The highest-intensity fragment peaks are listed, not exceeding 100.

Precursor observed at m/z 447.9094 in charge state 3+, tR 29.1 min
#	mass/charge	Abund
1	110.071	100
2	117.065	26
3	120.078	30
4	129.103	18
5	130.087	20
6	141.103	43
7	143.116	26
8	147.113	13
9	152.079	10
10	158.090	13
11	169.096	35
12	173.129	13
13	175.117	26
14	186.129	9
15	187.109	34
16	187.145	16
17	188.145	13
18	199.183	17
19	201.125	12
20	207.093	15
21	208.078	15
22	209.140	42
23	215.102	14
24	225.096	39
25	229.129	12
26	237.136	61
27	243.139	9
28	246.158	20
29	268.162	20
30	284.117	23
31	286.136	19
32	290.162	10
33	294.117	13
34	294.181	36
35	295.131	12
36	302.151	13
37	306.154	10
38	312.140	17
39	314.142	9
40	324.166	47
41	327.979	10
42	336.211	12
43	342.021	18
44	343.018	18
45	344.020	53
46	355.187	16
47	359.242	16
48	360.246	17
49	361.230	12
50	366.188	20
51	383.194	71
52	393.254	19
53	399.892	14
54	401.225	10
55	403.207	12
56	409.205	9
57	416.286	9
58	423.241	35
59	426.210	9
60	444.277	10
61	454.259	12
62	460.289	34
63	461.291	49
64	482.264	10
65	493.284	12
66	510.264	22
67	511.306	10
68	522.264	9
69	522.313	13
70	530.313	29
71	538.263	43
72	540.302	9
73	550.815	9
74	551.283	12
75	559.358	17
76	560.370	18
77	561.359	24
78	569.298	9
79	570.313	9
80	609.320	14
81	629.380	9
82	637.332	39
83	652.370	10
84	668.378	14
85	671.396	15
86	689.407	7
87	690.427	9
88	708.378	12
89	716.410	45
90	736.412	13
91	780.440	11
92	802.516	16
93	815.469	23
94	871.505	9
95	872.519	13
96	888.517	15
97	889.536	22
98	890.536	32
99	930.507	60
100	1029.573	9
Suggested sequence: GSPAVDVSVHVFK 99%
Mods: none
Monoisotopic mass: 1340.7089 Da
Matched intensity: 29%
Bonds covered: 11 of 12
Species: Oryctolagus cuniculus
Precursor neutral mass: 1340.706 Da
Order not fixed by the main ion series: G1-S2
Marked peaks:
ion	m/z
y1 +K	147.113
y2 +F	294.181
y3 +V	393.254
y4 +H	530.313
y5 +V	629.380
y6 +S	716.410
y7 +V	815.469
y8 +D	930.507
y9 +V	1029.573
y10++ +A	550.815
y11+++ +P	399.892
y1-H2O	129.103
y1-NH3	130.087
a2	117.065
internal SVH	324.166
internal PAVD	383.194
internal PAVDV	482.264
internal PAVDVS	569.298
imm(H)	110.071
imm(F)	120.078

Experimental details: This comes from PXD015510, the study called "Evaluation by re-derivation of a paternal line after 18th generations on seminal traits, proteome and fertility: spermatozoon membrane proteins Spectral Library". Material from Oryctolagus cuniculus cuniculus was analysed. The study asks whether 18 generations of selection for daily growth in a paternal rabbit line changed seminal traits, seminal plasma and sperm proteome, and fertility, comparing two groups re-derived from vitrified embryos. This dataset is the spectral library for spermatozoon membrane proteins, built from a pool of all membrane samples. Protease for the digest: trypsin. MS/MS acquired on TripleTOF 5600.